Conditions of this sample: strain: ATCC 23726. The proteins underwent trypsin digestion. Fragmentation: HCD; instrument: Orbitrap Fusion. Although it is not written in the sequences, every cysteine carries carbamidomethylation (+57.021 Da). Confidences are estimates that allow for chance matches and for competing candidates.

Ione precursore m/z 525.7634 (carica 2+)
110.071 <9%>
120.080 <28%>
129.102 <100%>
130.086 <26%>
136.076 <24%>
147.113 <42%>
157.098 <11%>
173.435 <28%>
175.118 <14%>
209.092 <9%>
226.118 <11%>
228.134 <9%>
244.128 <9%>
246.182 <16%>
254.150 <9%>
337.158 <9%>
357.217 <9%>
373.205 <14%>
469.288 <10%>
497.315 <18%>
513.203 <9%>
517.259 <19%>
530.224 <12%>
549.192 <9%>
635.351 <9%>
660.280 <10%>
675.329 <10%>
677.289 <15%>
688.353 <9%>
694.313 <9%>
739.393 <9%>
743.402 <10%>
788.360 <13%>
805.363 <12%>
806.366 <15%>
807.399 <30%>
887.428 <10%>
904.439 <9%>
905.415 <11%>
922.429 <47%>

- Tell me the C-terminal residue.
  K, lysine.

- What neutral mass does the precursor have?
  The value is 1049.512 Da, the product of (m/z − 1.00728) and 2.

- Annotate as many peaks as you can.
  147.113: y1, 246.182: y2, 635.351: y5, 807.399: y7, 922.429: y8, 244.128: b2, 530.224: b5, 677.289: b6, 129.102: y1-H2O, 130.086: y1-NH3, 357.217: y3-NH3, 226.118: b2-H2O, 517.259: parent-NH3^2, 228.134: internal-QV, 120.080: immonium F

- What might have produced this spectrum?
  KDGDNFQVK, very high, 99%

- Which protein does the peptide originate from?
  tRNA-specific 2-thiouridylase MnmA 1 (mnmA1, Q8R5X3), residues 322 to 330.

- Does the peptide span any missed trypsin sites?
  1 missed, following K1.

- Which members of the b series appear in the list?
  b2, b5 and b6.

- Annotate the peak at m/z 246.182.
  m/z 246.182 corresponds to y2, i.e. the last 2 residues (VK), charge 1+.